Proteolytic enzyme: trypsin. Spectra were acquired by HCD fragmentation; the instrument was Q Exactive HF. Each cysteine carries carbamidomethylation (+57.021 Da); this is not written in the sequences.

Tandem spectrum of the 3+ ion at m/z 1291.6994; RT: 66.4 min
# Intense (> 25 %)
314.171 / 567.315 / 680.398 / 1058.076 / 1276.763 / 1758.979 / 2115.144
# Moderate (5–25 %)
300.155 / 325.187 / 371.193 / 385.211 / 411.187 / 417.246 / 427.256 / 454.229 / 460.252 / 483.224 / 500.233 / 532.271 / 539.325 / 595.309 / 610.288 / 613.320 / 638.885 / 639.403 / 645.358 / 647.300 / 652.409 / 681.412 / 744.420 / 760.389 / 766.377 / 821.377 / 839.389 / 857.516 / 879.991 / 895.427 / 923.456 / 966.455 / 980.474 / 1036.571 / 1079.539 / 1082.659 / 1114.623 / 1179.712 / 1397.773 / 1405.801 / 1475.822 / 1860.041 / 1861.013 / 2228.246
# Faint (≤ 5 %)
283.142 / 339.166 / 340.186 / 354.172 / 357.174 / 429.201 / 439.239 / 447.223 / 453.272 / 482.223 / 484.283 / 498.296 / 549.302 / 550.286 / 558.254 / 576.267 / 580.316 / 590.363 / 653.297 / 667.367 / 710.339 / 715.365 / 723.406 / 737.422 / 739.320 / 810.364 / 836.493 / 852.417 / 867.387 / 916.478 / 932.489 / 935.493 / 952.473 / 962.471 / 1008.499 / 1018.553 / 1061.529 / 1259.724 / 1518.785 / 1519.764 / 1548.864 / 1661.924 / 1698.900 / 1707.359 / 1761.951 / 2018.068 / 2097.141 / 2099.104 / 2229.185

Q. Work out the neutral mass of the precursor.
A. Using (m/z − 1.00728) × 3, the mass is 3872.076 Da.

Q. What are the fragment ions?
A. 417.246: y_3, 532.271: y_4, 645.358: y_5, 744.420: y_6, 857.516: y_7, 1082.659: y_9, 1179.712: y_10, 590.363: y_10^2, 1276.763: y_11, 638.885: y_11^2, 1405.801: y_12, 1661.924: y_16, 1758.979: y_17, 879.991: y_17^2, 1860.041: y_18, 2115.144: y_21, 1058.076: y_21^2, 2228.246: y_22, 1114.623: y_22^2, 1397.773: y_27^2, 1475.822: y_29^2, 314.171: b_3, 427.256: b_4, 498.296: b_5, 613.320: b_6, 760.389: b_7, 923.456: b_8, 980.474: b_9, 1079.539: b_10, 2097.141: y_21-18, 595.309: b_6-18, 962.471: b_9-18, 1061.529: b_10-18, 952.473: a_9, 283.142: int(PGGA), 300.155: int(LAD), 325.187: int(PVQ), 371.193: int(QEL), 385.211: int(AELA), 429.201: int(ELAD), 447.223: int(LADF), 453.272: int(ELLP), 454.229: int(PVQE), 483.224: int(PGGAAE), 567.315: int(PVQEL), 680.398: int(PVQELL)

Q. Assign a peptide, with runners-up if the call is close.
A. LAELADFYGVPVQELLPGTTPGGAAEPPPKLVLDLER (firm)

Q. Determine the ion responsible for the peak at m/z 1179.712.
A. At m/z 1179.712 the ion is y_10, which denotes the last 10 residues (PPKLVLDLER), charge 1+.

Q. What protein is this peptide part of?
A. Transcriptional regulator BldD (bldD, A0ABY6I274), residues 55 to 91.

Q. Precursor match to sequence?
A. Expected m/z 1291.6943; deviation +3.9 ppm.